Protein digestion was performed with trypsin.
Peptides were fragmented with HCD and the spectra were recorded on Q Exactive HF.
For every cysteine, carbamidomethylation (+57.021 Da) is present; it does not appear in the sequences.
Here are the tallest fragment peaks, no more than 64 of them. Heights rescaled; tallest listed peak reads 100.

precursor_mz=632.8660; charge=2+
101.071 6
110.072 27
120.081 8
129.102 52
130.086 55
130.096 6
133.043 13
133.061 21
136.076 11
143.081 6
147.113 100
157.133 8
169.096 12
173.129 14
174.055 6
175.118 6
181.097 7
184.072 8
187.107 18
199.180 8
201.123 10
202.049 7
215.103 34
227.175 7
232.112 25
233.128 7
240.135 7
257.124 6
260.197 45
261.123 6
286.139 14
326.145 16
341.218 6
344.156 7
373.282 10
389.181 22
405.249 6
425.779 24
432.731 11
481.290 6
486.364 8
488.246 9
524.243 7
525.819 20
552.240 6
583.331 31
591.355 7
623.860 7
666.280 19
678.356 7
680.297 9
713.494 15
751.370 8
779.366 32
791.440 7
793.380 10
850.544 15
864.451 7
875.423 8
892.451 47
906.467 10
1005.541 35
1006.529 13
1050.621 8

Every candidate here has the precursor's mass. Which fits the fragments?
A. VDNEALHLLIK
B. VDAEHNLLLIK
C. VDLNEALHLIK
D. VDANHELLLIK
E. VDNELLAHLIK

B.

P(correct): 99%
Ions assigned: 110.072 imm. H, 129.102 y1-H2O, 130.086 y1-NH3, 147.113 y1, 187.107 a2, 199.180 int LL-CO, 215.103 b2, 227.175 int LL, 260.197 y2, 286.139 b3, 341.218 int NLL, 373.282 y3, 425.779 y7(2+), 481.290 y8-H2O(2+), 486.364 y4, 524.243 a5, 525.819 y9(2+), 552.240 b5, 583.331 y10(2+), 623.860 parent-H2O(2+), 666.280 b6, 713.494 y6, 751.370 a7, 779.366 b7, 850.544 y7, 864.451 a8, 875.423 b8-NH3, 892.451 b8, 1005.541 b9, 1050.621 y9